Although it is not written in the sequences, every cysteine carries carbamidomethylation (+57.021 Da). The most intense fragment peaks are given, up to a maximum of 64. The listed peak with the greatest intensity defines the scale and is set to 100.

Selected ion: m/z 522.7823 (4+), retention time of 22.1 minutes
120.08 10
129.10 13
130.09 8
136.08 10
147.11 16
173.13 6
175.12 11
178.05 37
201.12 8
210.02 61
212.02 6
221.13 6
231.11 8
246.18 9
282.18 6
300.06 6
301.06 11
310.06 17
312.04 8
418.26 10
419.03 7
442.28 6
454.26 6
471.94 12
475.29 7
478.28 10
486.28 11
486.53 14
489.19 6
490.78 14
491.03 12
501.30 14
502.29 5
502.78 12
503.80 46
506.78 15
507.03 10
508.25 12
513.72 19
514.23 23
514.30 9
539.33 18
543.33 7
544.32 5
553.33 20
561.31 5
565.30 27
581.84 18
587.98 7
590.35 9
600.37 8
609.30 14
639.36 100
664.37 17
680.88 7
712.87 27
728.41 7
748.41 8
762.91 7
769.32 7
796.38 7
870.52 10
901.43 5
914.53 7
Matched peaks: y1-H2O = 129.10, y1-NH3 = 130.09, y1 = 147.11, y4-NH3^2 = 201.12, b4^2 = 221.13, y2 = 246.18, int LPA = 282.18, y4 = 418.26, b9^2 = 475.29, y5-CH4SO = 501.30, b10^2 = 503.80, p-CH4SO^4 = 506.78, p-CH4SO^4 13C = 507.03, b11-H2O^2 = 544.32, b11^2 = 553.33, y5 = 565.30, b12^2 = 581.84, y17^3 = 587.98, y6-CH4SO = 600.37, b13^2 = 639.36, y6 = 664.37, b14^2 = 712.87
ID: GRLNRLPAAGVGDM[Oxidation]VM[Oxidation]ATVK
Chance of being right: 99%
Modified residues: oxidation on M14 and oxidation on M16 | Formula: C87H154N28O27S2 | Theoretical neutral mass: 2087.0980 Da | Bond coverage: 12 of 19 | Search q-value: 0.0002 | Residues the ladder does not order: G1-L3, R5-A9, A17-T18

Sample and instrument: Sample origin: Homo sapiens. Conditions of this sample: strain: HEK293T; material: cell lysate immunoprecipitate; genotype: Flag-DCLK1 overexpression; extract: co-immunoprecipitation. The sample was digested using trypsin. Tandem mass spectra were obtained on Q Exactive Plus by means of HCD fragmentation.